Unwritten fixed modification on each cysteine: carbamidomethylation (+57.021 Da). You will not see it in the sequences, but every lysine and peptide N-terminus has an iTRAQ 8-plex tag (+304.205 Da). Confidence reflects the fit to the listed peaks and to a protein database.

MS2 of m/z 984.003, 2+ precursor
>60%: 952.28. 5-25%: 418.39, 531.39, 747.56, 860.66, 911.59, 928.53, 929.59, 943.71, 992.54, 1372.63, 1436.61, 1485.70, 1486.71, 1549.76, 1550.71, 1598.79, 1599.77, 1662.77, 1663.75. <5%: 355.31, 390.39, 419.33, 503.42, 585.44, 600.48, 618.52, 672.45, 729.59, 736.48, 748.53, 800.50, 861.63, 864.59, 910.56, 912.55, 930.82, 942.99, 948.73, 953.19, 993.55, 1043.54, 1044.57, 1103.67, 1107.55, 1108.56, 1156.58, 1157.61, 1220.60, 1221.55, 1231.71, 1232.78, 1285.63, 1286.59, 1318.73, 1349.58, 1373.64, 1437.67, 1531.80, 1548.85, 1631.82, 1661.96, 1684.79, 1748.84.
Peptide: LLSELDQQSTEM[Oxidation]PR (confident)
Formula: C75[13C]7H139N22[15N]O30S
Calculated mass: 1965.9984 Da
Matched intensity: 33%
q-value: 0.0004
Protein: Double-stranded RNA-binding protein Staufen homolog 1 (Stau1, Q66HP4)
Protein positions: 529-542
Measured neutral mass: 1965.991 Da
Order not shown by the fragments: T10-E11, M12-R14
Ions assigned: 390.39 -> a1, 418.39 -> b1, 419.33 -> y3, 503.42 -> a2, 531.39 -> b2, 600.48 -> b3-H2O, 618.52 -> b3, 729.59 -> b4-H2O, 736.48 -> y6, 747.56 -> b4, 748.53 -> b4 M+1, 860.66 -> b5, 861.63 -> b5 M+1, 992.54 -> y8, 993.55 -> y8 M+1, 1103.67 -> b7, 1107.55 -> y9, 1108.56 -> y9 M+1, 1220.60 -> y10, 1221.55 -> y10 M+1, 1231.71 -> b8, 1232.78 -> b8 M+1, 1318.73 -> b9, 1349.58 -> y11, 1436.61 -> y12, 1437.67 -> y12 M+1, 1548.85 -> b11, 1549.76 -> y13, 1550.71 -> y13 M+1

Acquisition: Source species: Rattus rattus. Sample conditions: material: INS-1E insulinoma cells; strain: INS-1E. The protease here was trypsin. Tandem mass spectra were obtained on LTQ Orbitrap Velos by means of CID fragmentation. Fragment m/z values are accurate only to about 0.5.